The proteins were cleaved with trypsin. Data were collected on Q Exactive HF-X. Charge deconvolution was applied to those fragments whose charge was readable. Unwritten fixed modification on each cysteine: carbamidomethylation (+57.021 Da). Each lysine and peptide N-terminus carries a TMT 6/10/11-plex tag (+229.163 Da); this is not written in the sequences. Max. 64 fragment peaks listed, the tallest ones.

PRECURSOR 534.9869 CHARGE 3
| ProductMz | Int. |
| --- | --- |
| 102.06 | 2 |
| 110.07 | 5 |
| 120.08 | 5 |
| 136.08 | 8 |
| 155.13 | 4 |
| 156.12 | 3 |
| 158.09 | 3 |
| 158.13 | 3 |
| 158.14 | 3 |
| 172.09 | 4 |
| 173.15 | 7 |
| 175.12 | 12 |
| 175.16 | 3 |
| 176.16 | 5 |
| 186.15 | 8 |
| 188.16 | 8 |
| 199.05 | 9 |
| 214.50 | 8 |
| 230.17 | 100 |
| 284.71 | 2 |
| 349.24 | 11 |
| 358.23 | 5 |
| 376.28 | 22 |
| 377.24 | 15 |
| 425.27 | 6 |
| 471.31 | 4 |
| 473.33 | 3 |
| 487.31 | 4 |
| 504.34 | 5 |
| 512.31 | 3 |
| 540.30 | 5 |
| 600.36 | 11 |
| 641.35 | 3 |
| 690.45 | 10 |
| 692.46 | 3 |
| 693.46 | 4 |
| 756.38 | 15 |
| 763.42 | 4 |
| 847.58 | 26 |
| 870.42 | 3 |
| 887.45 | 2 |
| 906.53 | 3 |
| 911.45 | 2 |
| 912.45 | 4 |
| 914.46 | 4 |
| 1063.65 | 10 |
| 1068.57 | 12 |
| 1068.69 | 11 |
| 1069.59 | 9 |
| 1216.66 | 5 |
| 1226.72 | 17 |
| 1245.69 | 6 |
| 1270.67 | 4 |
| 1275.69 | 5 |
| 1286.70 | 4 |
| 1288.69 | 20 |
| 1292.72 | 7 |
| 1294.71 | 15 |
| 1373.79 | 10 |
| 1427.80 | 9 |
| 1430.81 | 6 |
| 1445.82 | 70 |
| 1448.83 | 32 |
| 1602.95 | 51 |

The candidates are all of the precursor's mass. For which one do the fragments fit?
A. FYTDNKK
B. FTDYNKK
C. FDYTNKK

The peptide is FYTDNKK (A).

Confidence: 99%
Fragment assignments:
376.28 → y1
847.58 → y3
1063.65 → y5
1226.72 → y6
377.24 → b1
540.30 → b2
641.35 → b3
756.38 → b4
870.42 → b5
349.24 → a1
512.31 → a2
1602.95 → precursor
120.08 → Imm-F
136.08 → Imm-Y
230.17 → intact tag